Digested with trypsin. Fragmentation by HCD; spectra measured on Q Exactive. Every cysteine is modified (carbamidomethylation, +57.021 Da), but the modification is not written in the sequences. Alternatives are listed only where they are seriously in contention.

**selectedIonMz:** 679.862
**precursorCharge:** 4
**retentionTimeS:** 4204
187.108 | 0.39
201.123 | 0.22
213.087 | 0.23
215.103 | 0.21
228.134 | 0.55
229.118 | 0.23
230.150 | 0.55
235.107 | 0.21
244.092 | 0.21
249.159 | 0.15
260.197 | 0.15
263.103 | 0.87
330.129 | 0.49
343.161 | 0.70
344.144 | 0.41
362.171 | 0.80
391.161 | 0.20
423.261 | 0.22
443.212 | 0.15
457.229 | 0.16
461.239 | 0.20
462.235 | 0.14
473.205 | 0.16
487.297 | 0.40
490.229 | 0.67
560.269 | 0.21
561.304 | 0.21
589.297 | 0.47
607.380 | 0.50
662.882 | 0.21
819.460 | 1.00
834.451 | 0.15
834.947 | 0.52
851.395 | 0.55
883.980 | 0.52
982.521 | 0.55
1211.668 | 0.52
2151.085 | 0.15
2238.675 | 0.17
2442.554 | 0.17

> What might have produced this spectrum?
VQDFVFDVVDDLLTKYPDIAYIK - firm

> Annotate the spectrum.
187.11 is int(DV-CO), 201.12 is int(DL-CO), 213.09 is int(PD), 215.10 is int(DV), 228.13 is b2, 229.12 is int(DL), 230.15 is int(TK), 235.11 is int(AY), 244.09 is int(QD), 260.20 is y2, 263.10 is int(DF), 330.13 is int(VDD), 343.16 is b3, 344.14 is int(DDL), 362.17 is int(DFV), 391.16 is int(QDF), 423.26 is y3, 443.21 is int(VDDL), 457.23 is int(DDLL), 461.24 is int(VFDV), 462.24 is a4, 473.21 is b4-NH3, 490.23 is b4, 560.27 is int(PDIAY), 561.30 is a5, 589.30 is b5, 607.38 is y5, 662.88 is y11²⁺, 819.46 is y7, 834.45 is y14²⁺, 851.40 is b7, 883.98 is y15²⁺, 982.52 is y8, 1211.67 is y10